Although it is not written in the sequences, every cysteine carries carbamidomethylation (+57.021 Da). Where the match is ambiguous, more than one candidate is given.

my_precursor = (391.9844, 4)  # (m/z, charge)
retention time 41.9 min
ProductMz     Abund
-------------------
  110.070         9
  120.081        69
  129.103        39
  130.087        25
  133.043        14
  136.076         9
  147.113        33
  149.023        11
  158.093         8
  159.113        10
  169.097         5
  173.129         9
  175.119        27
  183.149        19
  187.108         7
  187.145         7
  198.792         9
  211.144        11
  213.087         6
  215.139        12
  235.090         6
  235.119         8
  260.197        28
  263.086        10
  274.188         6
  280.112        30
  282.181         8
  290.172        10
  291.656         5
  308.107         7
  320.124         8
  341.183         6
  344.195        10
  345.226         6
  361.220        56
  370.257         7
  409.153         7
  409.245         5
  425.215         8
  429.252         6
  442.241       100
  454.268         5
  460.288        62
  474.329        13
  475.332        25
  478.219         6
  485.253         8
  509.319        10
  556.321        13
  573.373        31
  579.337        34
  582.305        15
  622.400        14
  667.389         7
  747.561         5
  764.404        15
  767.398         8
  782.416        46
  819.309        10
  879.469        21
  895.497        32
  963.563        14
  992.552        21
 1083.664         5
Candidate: RLGDPKDPLLVSVR (0.99)
Chemical formula: C69H121N21O20; Calculated monoisotopic mass: 1563.9097 Da; Error: -0.8 ppm; Matched intensity: 39%; Protein: Pyruvate, phosphate dikinase (ppdK, A0A0B7GVS2); Location: 85-98
Interpreted peaks: y1-NH3 158.093, y1 175.119, y2 274.188, int. DPK 341.183, y3-NH3 344.195, y3 361.220, b4-NH3 425.215, b4 442.241, int. KDPL 454.268, y4 460.288, y5 573.373, b6 667.389, b7-H2O 764.404, b7 782.416, b8 879.469, b9 992.552

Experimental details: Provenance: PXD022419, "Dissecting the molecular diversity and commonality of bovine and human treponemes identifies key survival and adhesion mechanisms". Sample conditions: organism: Treponema phagedenis; material: cell pellet. The proteins underwent trypsin digestion. The instrument was Q Exactive.